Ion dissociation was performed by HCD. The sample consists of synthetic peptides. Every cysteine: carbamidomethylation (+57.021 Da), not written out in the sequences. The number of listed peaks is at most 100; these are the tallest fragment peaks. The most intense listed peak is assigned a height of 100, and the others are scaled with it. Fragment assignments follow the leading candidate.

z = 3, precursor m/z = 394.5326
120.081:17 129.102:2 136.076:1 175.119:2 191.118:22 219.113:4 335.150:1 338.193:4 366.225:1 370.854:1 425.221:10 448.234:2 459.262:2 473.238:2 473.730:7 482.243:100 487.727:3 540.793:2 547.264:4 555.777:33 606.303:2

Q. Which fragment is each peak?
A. immonium F at 120.08, y1 at 175.12, a2 at 191.12, b2 at 219.11, y2 at 335.15, y9 3+ at 370.85, y7 2+ at 425.22, y3 at 448.23, y8-H2O 2+ at 473.24, y8-NH3 2+ at 473.73, y8 2+ at 482.24, y9-NH3 2+ at 547.26, y9 2+ at 555.78, y5 at 606.30

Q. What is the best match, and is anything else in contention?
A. AFNSRSALCR
Confidence: almost certain